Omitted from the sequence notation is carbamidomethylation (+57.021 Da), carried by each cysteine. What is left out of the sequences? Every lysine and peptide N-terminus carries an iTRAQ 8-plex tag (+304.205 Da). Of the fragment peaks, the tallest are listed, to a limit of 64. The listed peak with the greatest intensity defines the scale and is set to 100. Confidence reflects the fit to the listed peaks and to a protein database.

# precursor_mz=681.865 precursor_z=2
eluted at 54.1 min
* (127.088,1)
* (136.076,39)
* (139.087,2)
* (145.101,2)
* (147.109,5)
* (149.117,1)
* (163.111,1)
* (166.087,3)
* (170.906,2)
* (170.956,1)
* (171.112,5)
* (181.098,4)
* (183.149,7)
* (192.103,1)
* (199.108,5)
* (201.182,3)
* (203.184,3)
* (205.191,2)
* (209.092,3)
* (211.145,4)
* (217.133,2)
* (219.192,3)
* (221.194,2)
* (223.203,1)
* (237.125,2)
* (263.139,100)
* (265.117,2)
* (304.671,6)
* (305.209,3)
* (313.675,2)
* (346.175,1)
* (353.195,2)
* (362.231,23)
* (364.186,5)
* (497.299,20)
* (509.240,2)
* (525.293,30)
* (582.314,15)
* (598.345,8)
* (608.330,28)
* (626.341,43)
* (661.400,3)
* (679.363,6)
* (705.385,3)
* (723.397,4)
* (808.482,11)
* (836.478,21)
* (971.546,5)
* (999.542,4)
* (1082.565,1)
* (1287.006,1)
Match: GYTPIYTPF
Certainty: 0.99
PTMs: only the fixed ones; Theoretical neutral mass: 1361.7174 Da; Explained intensity: 84%; Bonds covered: 8 of 8; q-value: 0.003; Neutral mass: 1361.715 Da; Termini: one end was not made by the enzyme; Order not shown by the fragments: none
Identified fragments: 263.139 y2, 626.341 b3, 136.076 Imm-Y, 525.293 b2, 608.330 b3-H2O, 362.231 b1, 836.478 b5, 497.299 a2, 808.482 a5, 598.345 a3, 183.149 int. PI-CO, 171.112 int. TP-CO, 199.108 int. TP, 971.546 a6, 364.186 y3, 211.145 int. PI, 723.397 b4, 999.542 b6, 181.098 int. TP-H2O, 166.087 y1, 305.209 tag ion, 705.385 b4-H2O, 509.240 y4-H2O, 265.117 int. YT, 237.125 int. YT-CO, 1082.565 b7-H2O, 346.175 y3-H2O

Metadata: The sample was obtained from Capra hircus. The study compares ovarian protein abundance between prepubertal and pubertal goats of an indigenous breed to find proteins linked to puberty onset. Left ovaries from three prepubertal and three pubertal goats were labelled with iTRAQ, pooled and analysed together by LC-MS/MS. Proteins were digested with trypsin. Instrument: Q Exactive HF.